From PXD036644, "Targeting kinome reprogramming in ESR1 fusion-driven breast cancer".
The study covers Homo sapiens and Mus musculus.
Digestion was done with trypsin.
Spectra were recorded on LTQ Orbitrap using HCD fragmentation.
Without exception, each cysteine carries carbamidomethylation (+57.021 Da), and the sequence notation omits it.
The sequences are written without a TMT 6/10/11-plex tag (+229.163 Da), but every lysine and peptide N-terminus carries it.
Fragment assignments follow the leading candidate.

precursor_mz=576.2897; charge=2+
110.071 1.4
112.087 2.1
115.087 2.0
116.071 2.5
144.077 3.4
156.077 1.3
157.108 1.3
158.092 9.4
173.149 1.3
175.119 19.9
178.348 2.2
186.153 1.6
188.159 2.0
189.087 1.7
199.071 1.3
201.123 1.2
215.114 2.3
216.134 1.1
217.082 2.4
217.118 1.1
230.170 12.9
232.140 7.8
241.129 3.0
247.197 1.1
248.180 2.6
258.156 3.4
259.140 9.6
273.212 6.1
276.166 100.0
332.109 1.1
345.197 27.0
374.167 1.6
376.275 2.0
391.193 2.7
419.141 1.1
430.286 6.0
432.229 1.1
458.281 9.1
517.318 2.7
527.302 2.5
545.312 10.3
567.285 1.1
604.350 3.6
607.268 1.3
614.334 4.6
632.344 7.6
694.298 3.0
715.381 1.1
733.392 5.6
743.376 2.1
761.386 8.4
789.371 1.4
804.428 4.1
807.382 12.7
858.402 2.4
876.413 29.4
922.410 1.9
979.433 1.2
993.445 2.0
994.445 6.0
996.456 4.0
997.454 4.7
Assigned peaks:
ion	m/z
R-NH3 immonium	112.087
y1-H2O	157.108
y1-NH3	158.092
y1	175.119
SE-CO internal	189.087
SE-H2O internal	199.071
LS internal	201.123
SE internal	217.082
whole tag	230.170
y2-H2O	258.156
y2-NH3	259.140
y2	276.166
SED internal	332.109
b1	345.197
y3-NH3	374.167
y3	391.193
SSED internal	419.141
a2	430.286
b2	458.281
a3	517.318
b3-H2O	527.302
b3	545.312
p-H2O++	567.285
a4	604.350
y5	607.268
b4-H2O	614.334
b4	632.344
y6	694.298
a5	733.392
b5-H2O	743.376
b5	761.386
y7-H2O	789.371
y7	807.382
b6-H2O	858.402
b6	876.413
Peptide: DLSSEDTR, probability 99%
Molecular formula: C43[13C]4H79N12[15N]O20
Calculated monoisotopic mass: 1150.5669 Da
Error: -1.8 ppm
Intensity explained: 81%
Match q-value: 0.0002
Measured neutral mass: 1150.565 Da
Order not fixed by the main ion series: none